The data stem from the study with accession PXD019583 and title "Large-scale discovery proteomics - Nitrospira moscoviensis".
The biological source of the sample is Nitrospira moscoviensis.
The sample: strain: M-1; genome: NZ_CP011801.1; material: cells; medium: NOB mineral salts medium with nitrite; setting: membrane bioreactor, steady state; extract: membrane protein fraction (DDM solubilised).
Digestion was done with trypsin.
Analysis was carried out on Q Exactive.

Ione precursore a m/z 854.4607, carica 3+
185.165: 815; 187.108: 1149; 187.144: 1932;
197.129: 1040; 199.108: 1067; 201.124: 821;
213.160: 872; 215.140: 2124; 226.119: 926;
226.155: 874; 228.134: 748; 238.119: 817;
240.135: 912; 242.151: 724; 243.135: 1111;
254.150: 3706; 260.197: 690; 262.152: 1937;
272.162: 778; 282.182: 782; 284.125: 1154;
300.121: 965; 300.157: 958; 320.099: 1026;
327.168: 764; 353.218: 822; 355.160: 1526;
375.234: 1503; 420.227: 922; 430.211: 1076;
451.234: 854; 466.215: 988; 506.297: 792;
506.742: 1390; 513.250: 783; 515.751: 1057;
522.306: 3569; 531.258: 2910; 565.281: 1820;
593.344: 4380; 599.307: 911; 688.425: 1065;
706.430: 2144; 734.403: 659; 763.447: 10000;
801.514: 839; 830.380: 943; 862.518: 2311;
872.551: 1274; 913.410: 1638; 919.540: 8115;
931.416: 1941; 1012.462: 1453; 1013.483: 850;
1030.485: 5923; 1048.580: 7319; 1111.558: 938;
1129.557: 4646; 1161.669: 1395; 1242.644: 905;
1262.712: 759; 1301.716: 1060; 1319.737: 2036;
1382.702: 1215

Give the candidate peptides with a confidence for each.
TPFGQPSDTVVLGTLEGVGIAFLSR
Confidence: near certain, 99%

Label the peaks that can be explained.
y2 at 262.15 | y3 at 375.23 | y4 at 522.31 | y5 at 593.34 | y6 at 706.43 | y7 at 763.45 | y8 at 862.52 | y9 at 919.54 | y10 at 1048.58 | y11 at 1161.67 | y12 at 1262.71 | y13 at 1319.74 | b2 at 199.11 | b5 at 531.26 | b8 at 830.38 | b9 at 931.42 | b10 at 1030.49 | b11 at 1129.56 | b12 at 1242.64 | y6-18 at 688.43 | y13-18 at 1301.72 | b5-18 at 513.25 | b9-18 at 913.41 | b11-18 at 1111.56 | b14-18 at 1382.70 | int VL-28 at 185.17 | int TL-28 at 187.14 | int TL-18 at 197.13 | int TV at 201.12 | int VL at 213.16 | int TL at 215.14 | int QP at 226.12 | int GIA at 242.15 | int LE at 243.14 | int LGT-18 at 254.15 | int LGT at 272.16 | int PSD at 300.12 | int LEG at 300.16 | int PFGQ at 430.21 | int PSDTVV at 599.31

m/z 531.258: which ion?
Ion b5 is the peak at m/z 531.258: the first 5 residues (TPFGQ), charge 1+.

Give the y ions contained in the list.
y2, y3, y4, y5, y6, y7, y8, y9, y10, y11, y12 and y13.

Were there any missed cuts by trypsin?
No, none.